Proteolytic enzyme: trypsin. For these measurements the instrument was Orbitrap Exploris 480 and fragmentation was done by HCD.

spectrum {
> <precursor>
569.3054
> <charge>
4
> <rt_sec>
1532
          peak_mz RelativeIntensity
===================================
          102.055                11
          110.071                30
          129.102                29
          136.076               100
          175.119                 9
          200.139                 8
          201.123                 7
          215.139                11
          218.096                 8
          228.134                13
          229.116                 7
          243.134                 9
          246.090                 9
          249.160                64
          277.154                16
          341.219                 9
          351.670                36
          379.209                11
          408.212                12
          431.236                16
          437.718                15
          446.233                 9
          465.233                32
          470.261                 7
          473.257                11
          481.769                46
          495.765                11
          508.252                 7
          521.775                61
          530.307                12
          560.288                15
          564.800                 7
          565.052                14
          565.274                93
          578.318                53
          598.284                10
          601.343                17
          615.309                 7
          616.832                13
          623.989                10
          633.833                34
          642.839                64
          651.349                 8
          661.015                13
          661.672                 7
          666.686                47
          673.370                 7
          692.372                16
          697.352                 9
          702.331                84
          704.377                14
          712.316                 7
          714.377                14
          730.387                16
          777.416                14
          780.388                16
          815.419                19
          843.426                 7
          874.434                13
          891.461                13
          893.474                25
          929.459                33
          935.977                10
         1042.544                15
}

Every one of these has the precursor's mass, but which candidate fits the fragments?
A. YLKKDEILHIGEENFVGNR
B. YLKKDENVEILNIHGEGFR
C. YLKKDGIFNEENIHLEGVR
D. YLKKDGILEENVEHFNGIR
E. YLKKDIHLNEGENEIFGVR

The answer is B, YLKKDENVEILNIHGEGFR. Matched b and y ions by option: 6 for A, 27 for B, 5 for C, 5 for D and 5 for E.

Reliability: 99%
Labelled peaks:
m/z 136.08: Y immonium
m/z 565.27: y5
m/z 702.33: y6
m/z 249.16: a2
m/z 642.84: y11^2
m/z 521.78: y9^2
m/z 578.32: y10^2
m/z 666.69: y17^3
m/z 351.67: y6^2
m/z 633.83: y11-H2O^2
m/z 929.46: y8
m/z 465.23: y8^2
m/z 110.07: H immonium
m/z 815.42: y7
m/z 692.37: y12^2
m/z 730.39: b12^2
m/z 277.15: b2
m/z 1042.54: y9
m/z 437.72: b7-NH3^2
m/z 560.29: b9^2
m/z 704.38: y18^3
m/z 777.42: b6
m/z 565.05: precursor-NH3^4
m/z 874.43: b7-NH3
m/z 616.83: b10^2
m/z 228.13: int. LN
m/z 891.46: b7
m/z 408.21: y7^2
m/z 379.21: y3
m/z 215.14: int. EI-CO
m/z 102.06: E immonium
m/z 495.77: b8^2
m/z 623.99: y16^3
m/z 243.13: int. EI
m/z 175.12: y1
m/z 341.22: int. ILN
m/z 446.23: b7^2
m/z 200.14: int. LN-CO
m/z 508.25: y4
m/z 470.26: int. EILN
m/z 229.12: int. VE
m/z 564.80: precursor-H2O^4
m/z 673.37: b11^2
m/z 201.12: int. VE-CO